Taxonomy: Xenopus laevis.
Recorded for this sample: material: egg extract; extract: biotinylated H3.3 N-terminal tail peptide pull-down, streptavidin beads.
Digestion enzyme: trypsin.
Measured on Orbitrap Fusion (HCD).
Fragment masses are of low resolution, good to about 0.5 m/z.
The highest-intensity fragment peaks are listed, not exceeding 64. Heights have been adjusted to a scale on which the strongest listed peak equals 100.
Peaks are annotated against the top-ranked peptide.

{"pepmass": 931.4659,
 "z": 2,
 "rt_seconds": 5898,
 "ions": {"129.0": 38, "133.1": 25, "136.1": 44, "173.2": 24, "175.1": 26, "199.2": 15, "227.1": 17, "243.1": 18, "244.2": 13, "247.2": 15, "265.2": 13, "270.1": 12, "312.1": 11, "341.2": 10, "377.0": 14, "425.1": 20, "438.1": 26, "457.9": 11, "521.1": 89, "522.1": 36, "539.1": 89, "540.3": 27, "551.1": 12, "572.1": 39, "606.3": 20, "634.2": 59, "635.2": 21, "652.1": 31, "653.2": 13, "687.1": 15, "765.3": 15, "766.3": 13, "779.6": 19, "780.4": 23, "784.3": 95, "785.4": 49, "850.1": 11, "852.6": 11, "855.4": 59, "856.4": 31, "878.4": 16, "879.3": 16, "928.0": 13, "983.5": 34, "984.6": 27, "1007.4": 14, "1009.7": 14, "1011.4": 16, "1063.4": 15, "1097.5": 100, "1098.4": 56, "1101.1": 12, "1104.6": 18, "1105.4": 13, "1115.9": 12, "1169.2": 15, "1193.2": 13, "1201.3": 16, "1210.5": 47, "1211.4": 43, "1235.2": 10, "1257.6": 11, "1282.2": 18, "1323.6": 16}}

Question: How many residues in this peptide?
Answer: 15 residues.

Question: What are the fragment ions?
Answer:
immonium Y: 136.1
y1: 175.1
y2: 312.1
y3: 425.1
b3: 438.1
b4-H2O: 521.1
b4-H2O isotope: 522.1
b4: 539.1
b4 isotope: 540.3
y4: 572.1
b5-H2O: 634.2
b5: 652.1
b5 isotope: 653.2
b6: 765.3
y6: 784.3
y6 isotope: 785.4
y7: 855.4
y7 isotope: 856.4
b7: 879.3
y8: 983.5
y8 isotope: 984.6
b8: 1007.4
y9: 1097.5
y9 isotope: 1098.4
y10: 1210.5
y10 isotope: 1211.4
y11: 1323.6

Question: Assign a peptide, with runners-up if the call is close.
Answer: [-17.0265]-QYYTLLNQAPDFLHR
Assignment confidence: very strong, 99%

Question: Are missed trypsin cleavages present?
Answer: None.

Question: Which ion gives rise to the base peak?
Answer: The peak at m/z 1097.5 is the ion y9, which here means the last 9 residues (NQAPDFLHR), charge 1+.

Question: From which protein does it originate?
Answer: Ras GTPase-activating protein-binding protein 1 isoform X1 (g3bp1.S, A0A8J0UMJ8), residues 51 to 65 (not unique: other genes encoding it, 1).

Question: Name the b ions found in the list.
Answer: b3, b4, b5, b6, b7 and b8.